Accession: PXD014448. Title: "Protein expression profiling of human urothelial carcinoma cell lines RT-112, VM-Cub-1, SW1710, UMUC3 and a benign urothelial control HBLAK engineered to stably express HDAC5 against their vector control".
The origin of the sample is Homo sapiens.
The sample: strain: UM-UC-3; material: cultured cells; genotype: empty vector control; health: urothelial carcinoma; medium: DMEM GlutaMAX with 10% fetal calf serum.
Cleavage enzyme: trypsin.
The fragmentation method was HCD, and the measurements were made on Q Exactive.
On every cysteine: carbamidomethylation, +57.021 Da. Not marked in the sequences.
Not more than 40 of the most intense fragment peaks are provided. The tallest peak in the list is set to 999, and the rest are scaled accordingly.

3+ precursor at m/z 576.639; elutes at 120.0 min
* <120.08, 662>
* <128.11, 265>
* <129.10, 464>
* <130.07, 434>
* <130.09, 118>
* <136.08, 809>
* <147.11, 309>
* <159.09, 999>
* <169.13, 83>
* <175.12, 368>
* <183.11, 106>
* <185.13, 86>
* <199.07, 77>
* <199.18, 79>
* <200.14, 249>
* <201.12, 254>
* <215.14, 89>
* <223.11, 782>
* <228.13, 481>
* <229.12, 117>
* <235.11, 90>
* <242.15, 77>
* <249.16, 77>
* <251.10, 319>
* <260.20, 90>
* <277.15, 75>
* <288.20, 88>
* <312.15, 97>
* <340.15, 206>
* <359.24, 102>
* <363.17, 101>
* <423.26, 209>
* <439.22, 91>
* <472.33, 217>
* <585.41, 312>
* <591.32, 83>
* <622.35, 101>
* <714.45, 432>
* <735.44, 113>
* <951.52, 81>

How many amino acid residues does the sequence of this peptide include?
It contains 14 residues.

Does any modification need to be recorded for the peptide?
None to report.

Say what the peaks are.
* 147.11 = y1 +K
* 260.20 = y2 +I
* 423.26 = y3 +Y
* 622.35 = y5 +QA
* 735.44 = y6 +L
* 951.52 = y8 +SE
* 251.10 = b2 +SY
* 591.32 = b5 +LNI
* 129.10 = y1-H2O
* 130.09 = y1-NH3
* 223.11 = a2
* 200.14 = int LN-CO
* 228.13 = int LN
* 235.11 = int AY
* 242.15 = int LQ
* 249.16 = int YL-CO
* 277.15 = int YL
* 363.17 = int QAY
* 136.08 = Y immonium
* 159.09 = W immonium

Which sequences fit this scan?
SYLNIWSELQAYIK
Conf.: 0.99